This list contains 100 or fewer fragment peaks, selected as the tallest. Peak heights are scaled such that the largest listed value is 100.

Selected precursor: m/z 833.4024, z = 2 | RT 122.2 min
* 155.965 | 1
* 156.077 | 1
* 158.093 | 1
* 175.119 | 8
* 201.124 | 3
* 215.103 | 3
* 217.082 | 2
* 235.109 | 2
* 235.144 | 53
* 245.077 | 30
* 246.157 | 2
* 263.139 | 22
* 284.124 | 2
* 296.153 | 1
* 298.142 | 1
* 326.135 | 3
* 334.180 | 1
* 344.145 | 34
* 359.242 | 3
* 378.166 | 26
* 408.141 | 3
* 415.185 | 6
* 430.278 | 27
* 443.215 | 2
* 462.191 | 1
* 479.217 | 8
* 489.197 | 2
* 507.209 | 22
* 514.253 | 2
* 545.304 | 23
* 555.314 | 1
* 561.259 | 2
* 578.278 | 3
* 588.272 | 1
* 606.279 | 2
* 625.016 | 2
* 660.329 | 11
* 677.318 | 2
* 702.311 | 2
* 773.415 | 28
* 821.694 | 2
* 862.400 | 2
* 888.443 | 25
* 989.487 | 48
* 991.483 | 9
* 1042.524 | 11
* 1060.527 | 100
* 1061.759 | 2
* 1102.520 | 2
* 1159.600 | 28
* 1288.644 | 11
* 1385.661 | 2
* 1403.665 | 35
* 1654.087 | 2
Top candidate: YVDEVATDLDDALAR (firm, 99%)
Formula: C71H112N18O28
Precursor error: +0.5 ppm
Share of listed intensity explained: 93%
Cleavages seen: 13 of 14
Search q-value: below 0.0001
Interpreted peaks: [(1060.527, "y_10"), (235.144, "a_2"), (989.487, "y_9"), (1403.665, "y_13"), (344.145, "int(VDE)"), (245.077, "int(DE)"), (773.415, "y_7"), (1159.600, "y_11"), (430.278, "y_4"), (378.166, "b_3"), (888.443, "y_8"), (545.304, "y_5"), (507.209, "b_4"), (263.139, "b_2"), (1288.644, "y_12"), (1042.524, "y_10-H2O"), (660.329, "y_6"), (175.119, "y_1"), (479.217, "a_4"), (415.185, "int(DEVA)"), (326.135, "int(VDE-H2O)"), (215.103, "int(VD)"), (359.242, "y_3"), (578.278, "a_5"), (443.215, "int(VDEV)"), (217.082, "int(TD)"), (1385.661, "y_13-H2O"), (489.197, "b_4-H2O"), (606.279, "b_5"), (246.157, "y_2"), (677.318, "b_6"), (588.272, "b_5-H2O"), (158.093, "y_1-NH3")]

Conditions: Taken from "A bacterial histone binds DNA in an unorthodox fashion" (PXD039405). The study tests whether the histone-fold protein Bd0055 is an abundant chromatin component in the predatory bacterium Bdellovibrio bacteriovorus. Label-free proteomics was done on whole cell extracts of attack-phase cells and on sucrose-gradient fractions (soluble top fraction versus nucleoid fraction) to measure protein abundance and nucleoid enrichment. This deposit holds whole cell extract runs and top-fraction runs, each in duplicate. Recorded for this sample: organism: Bdellovibrio bacteriovorus; material: cells; extract: whole cell extract; method: Q Exactive, HCD, 120 min gradient. Proteins were digested with trypsin. Precursor fragmentation: HCD.